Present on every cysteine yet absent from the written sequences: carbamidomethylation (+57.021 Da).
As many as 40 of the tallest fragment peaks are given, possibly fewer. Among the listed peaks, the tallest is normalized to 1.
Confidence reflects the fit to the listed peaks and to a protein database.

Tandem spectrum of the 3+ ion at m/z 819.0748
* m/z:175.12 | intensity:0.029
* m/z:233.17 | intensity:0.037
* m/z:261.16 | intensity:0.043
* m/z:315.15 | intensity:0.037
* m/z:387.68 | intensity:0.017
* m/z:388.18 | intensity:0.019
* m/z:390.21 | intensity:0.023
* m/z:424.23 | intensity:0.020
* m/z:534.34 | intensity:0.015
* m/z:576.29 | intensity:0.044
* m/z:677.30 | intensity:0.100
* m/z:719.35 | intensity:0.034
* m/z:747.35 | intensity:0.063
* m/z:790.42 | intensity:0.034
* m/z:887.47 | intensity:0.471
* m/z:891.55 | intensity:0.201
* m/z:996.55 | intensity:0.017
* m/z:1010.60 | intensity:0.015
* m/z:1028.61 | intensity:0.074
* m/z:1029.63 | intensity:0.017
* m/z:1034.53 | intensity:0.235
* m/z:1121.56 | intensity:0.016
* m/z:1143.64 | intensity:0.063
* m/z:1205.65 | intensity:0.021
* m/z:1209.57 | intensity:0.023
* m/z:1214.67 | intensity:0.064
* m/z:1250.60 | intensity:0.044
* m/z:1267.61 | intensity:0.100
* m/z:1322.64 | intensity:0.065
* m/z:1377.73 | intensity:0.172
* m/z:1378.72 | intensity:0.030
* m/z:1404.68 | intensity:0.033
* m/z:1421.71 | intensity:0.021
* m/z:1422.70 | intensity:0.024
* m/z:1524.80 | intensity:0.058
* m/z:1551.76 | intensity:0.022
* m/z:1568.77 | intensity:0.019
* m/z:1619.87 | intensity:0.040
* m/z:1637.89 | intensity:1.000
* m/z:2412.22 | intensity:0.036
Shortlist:
1. DRYGGQPLFSEK(+43.01)FPTLWSGAR (0.90)
Modified residues: carbamylation on K12; Error: -2.2 ppm; Bonds covered: 10 of 20; Order not shown by the fragments: D1-Q6, L8-S10, T15-L16, S18-A20
Fragment annotation: 175.12 [y_1], 387.68 [b_7^2], 388.18 [int(SEK(+43.01))], 390.21 [y_4], 576.29 [y_5], 677.30 [b_6], 790.42 [y_7], 887.47 [y_8], 1034.53 [y_9], 1121.56 [b_10], 1205.65 [y_10], 1250.60 [b_11], 1404.68 [y_12-17], 1421.71 [b_12], 1551.76 [y_13-17], 1568.77 [b_13]

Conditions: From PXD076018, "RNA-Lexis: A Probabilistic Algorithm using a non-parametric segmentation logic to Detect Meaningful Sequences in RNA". organism=Homo sapiens. Protease used: trypsin. The peptides were measured on Orbitrap Exploris 480. Where isotope peaks gave a fragment's charge, it was converted to its singly charged m/z.